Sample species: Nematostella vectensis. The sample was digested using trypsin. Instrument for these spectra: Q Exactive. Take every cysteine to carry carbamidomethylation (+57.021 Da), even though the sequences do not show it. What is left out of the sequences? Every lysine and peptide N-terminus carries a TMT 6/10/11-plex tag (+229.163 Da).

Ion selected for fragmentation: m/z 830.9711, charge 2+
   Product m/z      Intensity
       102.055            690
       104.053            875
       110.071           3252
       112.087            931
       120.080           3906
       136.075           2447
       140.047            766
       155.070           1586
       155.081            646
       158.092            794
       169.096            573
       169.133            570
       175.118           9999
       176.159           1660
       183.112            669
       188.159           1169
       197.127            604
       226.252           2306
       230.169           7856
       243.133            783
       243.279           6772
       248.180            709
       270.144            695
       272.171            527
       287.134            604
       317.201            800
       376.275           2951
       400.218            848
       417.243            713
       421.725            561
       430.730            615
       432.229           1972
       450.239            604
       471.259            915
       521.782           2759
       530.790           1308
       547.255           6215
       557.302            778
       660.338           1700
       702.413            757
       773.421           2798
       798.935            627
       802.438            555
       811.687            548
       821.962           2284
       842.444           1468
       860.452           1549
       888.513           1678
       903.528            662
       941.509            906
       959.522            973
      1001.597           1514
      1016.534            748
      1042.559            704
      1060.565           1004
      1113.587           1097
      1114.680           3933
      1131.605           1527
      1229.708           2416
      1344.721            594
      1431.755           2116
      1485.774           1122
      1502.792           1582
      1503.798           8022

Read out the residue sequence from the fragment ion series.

Precursor m/z 830.9711 at 2+ works out to 1659.928 Da neutral mass.

y ladder (C-terminus first), start = water + proton (19.018):
y1 175.118: +156.100 = R
y3 417.243: +242.125 = tentatively E + L/I, order unknown
y? 702.413: +285.170 = residues left unassigned
y? 888.513: +186.100 = tentatively S + V, order unknown
y? 1001.597: +113.084 = L/I
y? 1114.680: +113.083 = L/I
y? 1229.708: +115.028 = D
y? 1344.721: +115.013 = D
MH+ - last y ion: 316.21 = S with the terminal +229.16

We read the b series from the N-terminus, starting from a proton (1.007):
b1 317.201: +316.194 = S with the terminal +229.16
b2 432.229: +115.028 = D
b3 547.255: +115.026 = D
b4 660.338: +113.083 = L/I
b5 773.421: +113.083 = L/I
b6 860.452: +87.031 = S
b7 959.522: +99.070 = V
b8 1060.565: +101.043 = T
b9 1131.605: +71.040 = A

Given the precursor mass, the b ion at 1131.605 and the y ion at 417.243 break bonds that are 113.09 apart: L/I

That gives SDDLLSVTAL[242.125 Da]R; these steps do not settle the rest. Mass does not tell L from I, so L stands for either.

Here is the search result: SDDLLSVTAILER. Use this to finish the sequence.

The gap of 242.125 is LE, calculated 242.127.
Calculated mass 1659.925 Da; observed 1659.928 Da.

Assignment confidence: very high, 99%
Matched peaks: 102.06 (immonium E); 112.09 (immonium R-17); 158.09 (y1-17); 175.12 (y1); 230.17 (cleaved tag); 243.13 (internal-LE); 287.13 (y2-17); 317.20 (b1); 400.22 (y3-17); 417.24 (y3); 432.23 (b2); 547.26 (b3); 660.34 (b4); 702.41 (y6); 773.42 (b5); 821.96 (precursor-18^2); 842.44 (b6-18); 860.45 (b6); 888.51 (y8); 941.51 (b7-18); 959.52 (b7); 1001.60 (y9); 1042.56 (b8-18); 1060.57 (b8); 1113.59 (b9-18); 1114.68 (y10); 1131.61 (b9); 1229.71 (y11); 1344.72 (y12)